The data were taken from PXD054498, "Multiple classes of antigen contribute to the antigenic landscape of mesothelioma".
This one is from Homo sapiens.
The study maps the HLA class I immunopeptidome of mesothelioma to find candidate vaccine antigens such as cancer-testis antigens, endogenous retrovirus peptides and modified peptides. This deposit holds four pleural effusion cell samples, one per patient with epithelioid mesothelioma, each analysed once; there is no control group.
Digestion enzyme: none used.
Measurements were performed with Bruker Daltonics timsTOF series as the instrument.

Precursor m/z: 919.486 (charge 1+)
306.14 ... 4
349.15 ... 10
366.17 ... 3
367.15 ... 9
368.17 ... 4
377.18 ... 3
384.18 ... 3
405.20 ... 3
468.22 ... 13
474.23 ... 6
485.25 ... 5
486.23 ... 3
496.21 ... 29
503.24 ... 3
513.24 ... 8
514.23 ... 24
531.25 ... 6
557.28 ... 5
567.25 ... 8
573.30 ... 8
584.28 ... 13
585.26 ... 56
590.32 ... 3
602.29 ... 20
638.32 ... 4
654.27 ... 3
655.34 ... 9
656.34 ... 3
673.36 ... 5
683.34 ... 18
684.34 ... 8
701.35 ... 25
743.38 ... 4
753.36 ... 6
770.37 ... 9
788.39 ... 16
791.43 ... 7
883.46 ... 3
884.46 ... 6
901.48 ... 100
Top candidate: QPASFAVSL (confidence 0.99)
Mods: none
Molecular formula: C42H66N10O13
Backbone bonds with an ion: 6 of 8
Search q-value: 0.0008
Source protein: Filamin-A (FLNA, P21333)
Location: 2349-2357
Species: Homo sapiens
Neutral mass: 918.479 Da
Assigned peaks:
parent-H2O: 901.48
b6-NH3: 585.26
b7: 701.35
b5-NH3: 514.23
b6: 602.29
b7-H2O: 683.34
b8: 788.39
b6-H2O: 584.28
b8-H2O: 770.37
b4-NH3: 367.15
b7-H2O iso1: 684.34
b5-H2O: 513.24
internal PASFAV: 573.30
y8: 791.43
b5: 531.25
internal PASFA: 474.23
a7: 673.36
internal ASF: 306.14
internal ASFA: 377.18
internal SFAV: 405.20
b4-H2O: 366.17
b4: 384.18